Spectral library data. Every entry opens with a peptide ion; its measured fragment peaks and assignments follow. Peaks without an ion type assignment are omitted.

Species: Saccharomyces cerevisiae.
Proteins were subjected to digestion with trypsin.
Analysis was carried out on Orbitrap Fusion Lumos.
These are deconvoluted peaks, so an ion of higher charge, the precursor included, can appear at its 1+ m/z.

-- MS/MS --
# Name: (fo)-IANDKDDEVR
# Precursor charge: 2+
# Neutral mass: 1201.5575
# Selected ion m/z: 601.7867
213.123(44) [b2] 274.187(81) [y2] 372.189(79) [y6-H2O++] 403.231(32) [y3]
438.708(30) [y7++] 474.184(47) [internal DKDD] 487.216(41) [y8-NH3++] 495.728(20) [y8++]
518.258(48) [y4] 531.248(32) [y9++] 633.285(100) [y5] 761.381(74) [y6]
800.345(23) [b7] 876.406(78) [y7] 929.379(19) [b8] 973.422(43) [y8-NH3]
990.450(35) [y8]
Estimated probability: 90%

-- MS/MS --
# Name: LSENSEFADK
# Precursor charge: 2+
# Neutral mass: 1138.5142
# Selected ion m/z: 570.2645
183.113(8) [b2-H2O] 189.087(10) [internal SE-CO] 199.071(5) [internal SE-H2O] 201.123(20) [b2]
202.082(3) [internal NS] 217.082(6) [internal SE] 262.140(10) [y2] 312.156(4) [b3-H2O]
313.114(4) [internal SEN-H2O] 331.125(4) [internal SEN] 333.177(15) [y3] 478.192(3) [internal NSEF]
480.245(20) [y4] 609.289(11) [y5] 696.320(24) [y6] 792.360(3) [y7-H2O]
793.338(8) [y7-NH3] 810.364(44) [y7] 921.395(14) [y8-H2O] 922.379(5) [y8-NH3]
939.406(50) [y8] 1008.429(6) [y9-H2O] 1009.418(10) [y9-NH3] 1026.438(100) [y9]
Estimated probability: 99%